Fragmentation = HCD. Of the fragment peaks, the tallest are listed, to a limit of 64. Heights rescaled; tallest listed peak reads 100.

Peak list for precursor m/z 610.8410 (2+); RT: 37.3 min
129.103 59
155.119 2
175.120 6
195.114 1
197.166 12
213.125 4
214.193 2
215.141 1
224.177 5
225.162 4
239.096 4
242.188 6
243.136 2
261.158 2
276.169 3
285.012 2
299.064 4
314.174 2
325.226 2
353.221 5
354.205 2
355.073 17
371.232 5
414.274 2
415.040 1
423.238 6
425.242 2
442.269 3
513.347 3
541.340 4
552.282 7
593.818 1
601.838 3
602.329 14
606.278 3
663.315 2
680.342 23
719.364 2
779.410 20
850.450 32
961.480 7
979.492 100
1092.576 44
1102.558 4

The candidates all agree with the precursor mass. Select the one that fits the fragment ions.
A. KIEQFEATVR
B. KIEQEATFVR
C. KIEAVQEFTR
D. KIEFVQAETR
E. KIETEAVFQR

C, i.e. KIEAVQEFTR. Matched b and y ion counts: 6 for A, 6 for B, 13 for C, 7 for D and 6 for E.

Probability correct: 99%
Annotation:
- y1, 175.120
- a2, 214.193
- IE-CO internal, 215.141
- b2-H2O, 224.177
- b2-NH3, 225.162
- b2, 242.188
- IE internal, 243.136
- y2, 276.169
- IEA internal, 314.174
- b3-H2O, 353.221
- b3-NH3, 354.205
- b3, 371.232
- a4, 414.274
- y3, 423.238
- b4-NH3, 425.242
- b4, 442.269
- a5, 513.347
- b5, 541.340
- y4, 552.282
- precursor-H2O^2, 601.838
- precursor-NH3^2, 602.329
- y5-NH3, 663.315
- y5, 680.342
- y6, 779.410
- y7, 850.450
- y8-H2O, 961.480
- y8, 979.492
- y9, 1092.576